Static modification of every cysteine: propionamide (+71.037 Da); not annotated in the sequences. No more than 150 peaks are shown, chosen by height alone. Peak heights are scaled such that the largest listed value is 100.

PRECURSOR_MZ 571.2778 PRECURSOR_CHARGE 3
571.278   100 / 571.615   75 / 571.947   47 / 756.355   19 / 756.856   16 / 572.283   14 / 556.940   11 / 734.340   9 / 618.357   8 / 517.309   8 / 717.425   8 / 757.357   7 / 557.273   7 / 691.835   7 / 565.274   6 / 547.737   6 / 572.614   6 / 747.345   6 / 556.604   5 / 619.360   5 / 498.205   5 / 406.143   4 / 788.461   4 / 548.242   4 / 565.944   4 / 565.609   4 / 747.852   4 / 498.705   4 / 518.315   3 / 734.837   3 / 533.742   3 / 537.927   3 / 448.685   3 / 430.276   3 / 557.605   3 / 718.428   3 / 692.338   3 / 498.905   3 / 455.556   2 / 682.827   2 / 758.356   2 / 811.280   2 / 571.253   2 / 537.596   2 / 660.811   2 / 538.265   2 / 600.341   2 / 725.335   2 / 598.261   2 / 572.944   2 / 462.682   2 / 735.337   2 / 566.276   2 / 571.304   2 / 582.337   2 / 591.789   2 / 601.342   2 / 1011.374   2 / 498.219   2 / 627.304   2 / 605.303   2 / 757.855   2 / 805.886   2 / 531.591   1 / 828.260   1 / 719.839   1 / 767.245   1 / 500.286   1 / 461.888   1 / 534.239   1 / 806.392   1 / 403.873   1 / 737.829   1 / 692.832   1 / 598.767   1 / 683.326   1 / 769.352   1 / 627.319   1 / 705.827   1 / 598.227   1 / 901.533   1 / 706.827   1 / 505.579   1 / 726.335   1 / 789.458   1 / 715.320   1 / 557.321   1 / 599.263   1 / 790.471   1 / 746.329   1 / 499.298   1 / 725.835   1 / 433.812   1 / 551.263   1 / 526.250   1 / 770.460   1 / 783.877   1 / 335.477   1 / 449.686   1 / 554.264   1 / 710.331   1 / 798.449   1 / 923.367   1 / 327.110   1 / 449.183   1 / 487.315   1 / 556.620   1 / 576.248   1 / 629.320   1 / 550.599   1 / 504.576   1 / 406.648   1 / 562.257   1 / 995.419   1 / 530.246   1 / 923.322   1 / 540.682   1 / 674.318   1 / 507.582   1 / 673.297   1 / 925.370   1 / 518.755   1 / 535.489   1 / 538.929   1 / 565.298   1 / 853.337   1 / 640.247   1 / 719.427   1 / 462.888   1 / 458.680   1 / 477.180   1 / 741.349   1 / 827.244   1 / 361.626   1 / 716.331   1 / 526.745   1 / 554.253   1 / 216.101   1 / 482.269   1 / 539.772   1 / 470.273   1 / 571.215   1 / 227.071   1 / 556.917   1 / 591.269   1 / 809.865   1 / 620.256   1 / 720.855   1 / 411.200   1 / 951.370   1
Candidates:
1. TVEEAENIAVTSGVVR, carrying a calcium ion in place of two protons (+37.947 Da) at an undetermined site: high
Taxon: Homo sapiens
Peak annotations: 571.278 -> parent+++ | 571.615 -> parent+++ 13C | 571.947 -> parent+++ 13C2 | 756.355 -> y14++ | 756.856 -> y14++ 13C | 572.283 -> parent+++ 13C3 | 618.357 -> y6 | 517.309 -> y5 | 717.425 -> y7 | 757.357 -> y14++ 13C2 | 691.835 -> y13++ | 565.274 -> parent-H2O+++ | 747.345 -> y14-H2O++ | 619.360 -> y6 13C | 788.461 -> y8 | 565.944 -> parent-H2O+++ 13C2 | 565.609 -> parent-H2O+++ 13C | 747.852 -> y14-H2O++ 13C | 518.315 -> y5 13C | 537.927 -> y15+++ 13C | 430.276 -> y4 | 718.428 -> y7 13C | 692.338 -> y13++ 13C | 682.827 -> y13-H2O++ | 811.280 -> b7 | 537.596 -> y15+++ | 538.265 -> y15+++ 13C2 | 600.341 -> y6-H2O | 566.276 -> parent-H2O+++ 13C3 | 591.789 -> y11++ | 601.342 -> y6-H2O 13C | 757.855 -> y14++ 13C3 | 805.886 -> y15++ | 500.286 -> y5-NH3 | 806.392 -> y15++ 13C | 683.326 -> y13-H2O++ 13C | 627.319 -> y12++ | 901.533 -> y9 | 789.458 -> y8 13C | 499.298 -> y5-H2O | 770.460 -> y8-H2O | 504.576 -> y14+++ | 530.246 -> b5 | 719.427 -> y7 13C2

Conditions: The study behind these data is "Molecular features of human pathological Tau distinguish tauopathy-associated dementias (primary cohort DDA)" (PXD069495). Sample source (organism): Homo sapiens. The sample: material: cerebral cortex; clinical group: chronic traumatic encephalopathy; extract: sarkosyl-insoluble fraction. The enzyme used for digestion was trypsin. Spectra were acquired on timsTOF Pro.